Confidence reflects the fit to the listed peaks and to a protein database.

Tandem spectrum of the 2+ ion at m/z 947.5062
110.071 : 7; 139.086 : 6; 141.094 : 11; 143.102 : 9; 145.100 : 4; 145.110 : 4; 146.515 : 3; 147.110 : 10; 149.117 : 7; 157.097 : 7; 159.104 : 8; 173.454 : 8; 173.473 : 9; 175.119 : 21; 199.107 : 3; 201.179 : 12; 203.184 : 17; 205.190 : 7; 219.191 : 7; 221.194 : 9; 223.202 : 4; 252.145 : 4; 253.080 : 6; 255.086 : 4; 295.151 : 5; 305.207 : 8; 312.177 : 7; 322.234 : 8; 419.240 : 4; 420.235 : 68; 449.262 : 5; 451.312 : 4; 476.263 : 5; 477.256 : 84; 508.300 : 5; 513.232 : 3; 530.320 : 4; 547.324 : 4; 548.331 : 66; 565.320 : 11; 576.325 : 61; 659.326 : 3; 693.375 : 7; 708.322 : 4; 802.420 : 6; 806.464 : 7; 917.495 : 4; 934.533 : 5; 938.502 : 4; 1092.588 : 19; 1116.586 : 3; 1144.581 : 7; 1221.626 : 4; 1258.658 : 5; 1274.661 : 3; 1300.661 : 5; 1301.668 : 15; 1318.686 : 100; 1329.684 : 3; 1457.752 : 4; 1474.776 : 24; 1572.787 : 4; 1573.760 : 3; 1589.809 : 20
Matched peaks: 175.119 [y1] | 312.177 [y2] | 508.300 [y4] | 565.320 [y5] | 693.375 [y6] | 806.464 [y7] | 934.533 [y8] | 1092.588 [y10] | 1221.626 [y11] | 1318.686 [y12] | 1474.776 [y14] | 420.235 [b1] | 477.256 [b2] | 576.325 [b3] | 802.420 [b5] | 1329.684 [b10] | 295.151 [y2-NH3] | 917.495 [y8-NH3] | 1300.661 [y12-H2O] | 1301.668 [y12-NH3] | 1457.752 [y14-NH3] | 449.262 [a2] | 548.331 [a3] | 938.502 [parent-H2O^2] | 157.097 [GV internal] | 513.232 [PEGTQ internal] | 110.071 [immonium H]
Peptide matches:
- (+304.21)-DGVPEGTQLQGPVHR, 0.99
Modifications: an iTRAQ 8-plex tag on the N-terminus
Elemental formula: C74[13C]7H132N25[15N]O26
Monoisotopic mass: 1893.0011 Da
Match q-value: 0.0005
Order not shown by the fragments: G6-T7, P12-V13

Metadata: The sample was prepared from Sus scrofa domesticus. Sample details: run type: fraction series; strain: Duroc x Landrace x Large White crossbred; material: longissimus dorsi skeletal muscle; multiplexed diets: control (1.31% lysine), lysine deficiency (0.83% lysine), lysine rescue, pooled reference; fraction: 10. The enzyme used for digestion was trypsin. The fragmentation method was HCD, and the measurements were made on Orbitrap Fusion.